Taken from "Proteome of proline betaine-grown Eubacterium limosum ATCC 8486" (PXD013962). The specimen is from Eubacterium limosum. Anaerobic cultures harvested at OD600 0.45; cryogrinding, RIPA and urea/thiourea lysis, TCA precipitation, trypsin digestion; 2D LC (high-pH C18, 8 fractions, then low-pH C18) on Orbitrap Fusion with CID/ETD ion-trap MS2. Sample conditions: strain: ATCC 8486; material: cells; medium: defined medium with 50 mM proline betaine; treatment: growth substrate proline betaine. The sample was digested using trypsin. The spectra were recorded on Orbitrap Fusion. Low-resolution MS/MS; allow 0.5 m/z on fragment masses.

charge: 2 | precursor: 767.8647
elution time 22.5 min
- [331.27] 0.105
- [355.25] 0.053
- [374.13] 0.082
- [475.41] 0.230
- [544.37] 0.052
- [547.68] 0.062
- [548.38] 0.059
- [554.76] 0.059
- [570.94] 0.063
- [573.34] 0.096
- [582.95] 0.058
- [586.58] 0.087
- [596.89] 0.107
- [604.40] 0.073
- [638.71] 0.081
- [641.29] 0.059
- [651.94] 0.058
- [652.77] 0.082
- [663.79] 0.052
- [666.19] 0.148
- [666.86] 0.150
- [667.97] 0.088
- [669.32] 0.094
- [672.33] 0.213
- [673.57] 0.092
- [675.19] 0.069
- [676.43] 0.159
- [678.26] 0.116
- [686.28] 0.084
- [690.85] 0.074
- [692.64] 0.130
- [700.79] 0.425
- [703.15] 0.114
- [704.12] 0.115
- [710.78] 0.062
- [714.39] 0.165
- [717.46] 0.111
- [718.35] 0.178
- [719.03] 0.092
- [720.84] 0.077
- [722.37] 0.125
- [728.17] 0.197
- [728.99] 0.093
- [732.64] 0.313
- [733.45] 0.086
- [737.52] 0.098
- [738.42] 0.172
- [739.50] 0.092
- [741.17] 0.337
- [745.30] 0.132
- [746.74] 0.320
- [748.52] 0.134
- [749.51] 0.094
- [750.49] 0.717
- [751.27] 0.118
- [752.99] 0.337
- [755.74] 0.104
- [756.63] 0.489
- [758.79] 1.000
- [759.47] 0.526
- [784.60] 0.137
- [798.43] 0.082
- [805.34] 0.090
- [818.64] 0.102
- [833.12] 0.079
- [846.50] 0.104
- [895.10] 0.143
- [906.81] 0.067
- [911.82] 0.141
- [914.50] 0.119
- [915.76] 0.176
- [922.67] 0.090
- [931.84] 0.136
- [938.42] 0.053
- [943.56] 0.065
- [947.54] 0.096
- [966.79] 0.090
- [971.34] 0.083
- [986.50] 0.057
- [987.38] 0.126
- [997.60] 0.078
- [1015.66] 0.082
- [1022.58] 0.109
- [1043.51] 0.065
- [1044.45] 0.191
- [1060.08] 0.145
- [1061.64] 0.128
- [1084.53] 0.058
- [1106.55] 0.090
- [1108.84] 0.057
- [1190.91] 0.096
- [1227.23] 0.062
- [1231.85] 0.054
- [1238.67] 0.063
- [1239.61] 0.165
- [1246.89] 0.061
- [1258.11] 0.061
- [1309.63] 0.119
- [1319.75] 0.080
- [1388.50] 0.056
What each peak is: 374.13 is y3 +INK; 475.41 is y4 +T; 604.40 is y5 +E; 717.46 is y6 +L; 846.50 is y7 +E; 947.54 is y8 +T; 1061.64 is y9 +N; 1319.75 is y11 +EE; 704.12 is y12++ +S; 672.33 is b6-NH3; 758.79 is p-H2O++
ID: QSEENTELETINK, 99%
PTMs: none
Elemental formula: C62H103N17O28
Mass error: -0.7 ppm
Intensity explained: 16%
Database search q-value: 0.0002
Protein's organism: Eubacterium limosum
Neutral mass: 1533.715 Da
Stretches of unproven order: I11-K13